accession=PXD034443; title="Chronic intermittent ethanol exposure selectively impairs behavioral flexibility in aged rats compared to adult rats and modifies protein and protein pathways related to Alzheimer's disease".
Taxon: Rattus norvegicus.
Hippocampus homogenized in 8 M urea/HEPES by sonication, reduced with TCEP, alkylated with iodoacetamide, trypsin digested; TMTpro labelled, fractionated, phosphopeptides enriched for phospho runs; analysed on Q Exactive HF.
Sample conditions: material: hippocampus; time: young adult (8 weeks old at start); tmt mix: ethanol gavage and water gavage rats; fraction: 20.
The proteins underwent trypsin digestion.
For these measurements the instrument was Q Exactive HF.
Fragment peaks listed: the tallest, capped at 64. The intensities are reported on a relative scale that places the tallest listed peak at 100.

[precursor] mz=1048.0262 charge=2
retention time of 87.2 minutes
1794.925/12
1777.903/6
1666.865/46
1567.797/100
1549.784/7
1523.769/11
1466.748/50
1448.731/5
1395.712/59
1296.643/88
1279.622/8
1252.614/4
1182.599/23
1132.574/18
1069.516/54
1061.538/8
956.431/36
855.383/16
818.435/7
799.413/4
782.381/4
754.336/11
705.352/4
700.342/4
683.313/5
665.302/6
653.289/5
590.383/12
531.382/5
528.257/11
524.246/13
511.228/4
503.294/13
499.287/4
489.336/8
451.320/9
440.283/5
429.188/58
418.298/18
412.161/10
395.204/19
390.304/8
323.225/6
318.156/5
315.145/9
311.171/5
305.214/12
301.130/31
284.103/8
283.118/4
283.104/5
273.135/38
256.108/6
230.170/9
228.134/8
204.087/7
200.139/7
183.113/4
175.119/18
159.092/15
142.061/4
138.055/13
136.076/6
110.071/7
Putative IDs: {"NWQVTAVNILTTTEEGYR": 0.99}
Modified residues: none
Theoretical neutral mass: 2094.0382 Da
Error: -0.2 ppm
Bonds covered: 15 of 17
Protein match: Glutamate receptor 1 (Gria1, P19490)
Residues: 169-186
Protein's organism: Rattus norvegicus
Precursor neutral mass: 2094.038 Da
Order not fixed by the main ion series: N1-W2, G16-Y17
Ions assigned:
1794.925/12 y16
1777.903/6 y16-NH3
1666.865/46 y15
1567.797/100 y14
1549.784/7 y14-H2O
1523.769/11 ?
1466.748/50 y13
1448.731/5 y13-H2O
1395.712/59 y12
1296.643/88 y11
1279.622/8 y11-NH3
1252.614/4 ?
1182.599/23 y10
1132.574/18 ?
1069.516/54 y9
1061.538/8 ?
956.431/36 y8
855.383/16 y7
818.435/7 ?
799.413/4 b7
782.381/4 b7-NH3
754.336/11 y6
705.352/4 ?
700.342/4 b6
683.313/5 b6-NH3
665.302/6 ?
653.289/5 y5
590.383/12 ?
531.382/5 ?
528.257/11 b4
524.246/13 y4
511.228/4 b4-NH3
503.294/13 ?
499.287/4 ?
489.336/8 ?
451.320/9 ?
440.283/5 ?
429.188/58 b3
418.298/18 ?
412.161/10 b3-NH3
395.204/19 y3
390.304/8 ?
323.225/6 ?
318.156/5 ?
315.145/9 internal-WQ
311.171/5 ?
305.214/12 ?
301.130/31 b2
284.103/8 b2-NH3
283.118/4 b2-H2O
283.104/5 ?
273.135/38 a2
256.108/6 ?
230.170/9 ?
228.134/8 internal-QV
204.087/7 ?
200.139/7 internal-QV-CO
183.113/4 ?
175.119/18 y1
159.092/15 imm W
142.061/4 ?
138.055/13 ?
136.076/6 imm Y
110.071/7 ?